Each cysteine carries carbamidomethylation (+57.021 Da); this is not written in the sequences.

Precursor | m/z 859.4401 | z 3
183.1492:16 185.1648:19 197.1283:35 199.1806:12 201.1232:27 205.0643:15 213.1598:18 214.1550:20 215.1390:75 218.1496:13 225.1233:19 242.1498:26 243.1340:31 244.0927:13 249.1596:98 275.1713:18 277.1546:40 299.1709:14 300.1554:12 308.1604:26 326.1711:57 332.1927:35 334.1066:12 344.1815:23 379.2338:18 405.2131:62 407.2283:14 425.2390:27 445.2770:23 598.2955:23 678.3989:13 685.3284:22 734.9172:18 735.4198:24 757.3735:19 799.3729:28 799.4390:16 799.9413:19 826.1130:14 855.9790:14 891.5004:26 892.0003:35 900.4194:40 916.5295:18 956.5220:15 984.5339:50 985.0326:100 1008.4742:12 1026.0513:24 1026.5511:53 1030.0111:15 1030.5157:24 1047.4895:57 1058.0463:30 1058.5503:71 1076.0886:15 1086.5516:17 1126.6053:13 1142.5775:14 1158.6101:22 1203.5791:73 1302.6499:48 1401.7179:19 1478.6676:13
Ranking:
1) YIQIGIEDDKVVGVFTNSPYYR | near certain, 99%
Mods: none; Backbone bonds with an ion: 11 of 21; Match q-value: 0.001; Neutral mass: 2575.298 Da; Order taken from the database: Y1-I2, G5-D9, G13-F15, P19-R22
Peak identities:
183.1492 16 n/a
185.1648 19 n/a
197.1283 35 n/a
199.1806 12 n/a
201.1232 27 n/a
205.0643 15 n/a
213.1598 18 n/a
214.1550 20 n/a
215.1390 75 n/a
218.1496 13 n/a
225.1233 19 n/a
242.1498 26 n/a
243.1340 31 n/a
244.0927 13 n/a
249.1596 98 a2
275.1713 18 n/a
277.1546 40 b2
299.1709 14 int. QIG
300.1554 12 int. GIE
308.1604 26 n/a
326.1711 57 n/a
332.1927 35 n/a
334.1066 12 n/a
344.1815 23 n/a
379.2338 18 n/a
405.2131 62 b3
407.2283 14 n/a
425.2390 27 n/a
445.2770 23 n/a
598.2955 23 y4
678.3989 13 n/a
685.3284 22 y5
734.9172 18 n/a
735.4198 24 n/a
757.3735 19 n/a
799.3729 28 y6
799.4390 16 b7-H2O
799.9413 19 n/a
826.1130 14 n/a
855.9790 14 n/a
891.5004 26 n/a
892.0003 35 n/a
900.4194 40 y7
916.5295 18 n/a
956.5220 15 n/a
984.5339 50 n/a
985.0326 100 n/a
1008.4742 12 n/a
1026.0513 24 n/a
1026.5511 53 n/a
1030.0111 15 y18^2
1030.5157 24 y18^2 M+1
1047.4895 57 b9
1058.0463 30 n/a
1058.5503 71 n/a
1076.0886 15 n/a
1086.5516 17 y19^2
1126.6053 13 n/a
1142.5775 14 n/a
1158.6101 22 n/a
1203.5791 73 y10
1302.6499 48 y11
1401.7179 19 y12
1478.6676 13 n/a

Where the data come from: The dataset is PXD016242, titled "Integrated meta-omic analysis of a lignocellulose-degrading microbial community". Recorded for this sample: organism: SEM1b microbial consortium (Ruminiclostridium thermocellum, Coprothermobacter proteolyticus, Methanothermobacter thermautotrophicus and others); material: cells from culture; medium: spruce cellulose medium; time: 23 h. The proteins had been digested by trypsin. The peptide ions were fragmented by HCD; the mass spectrometer was Q Exactive.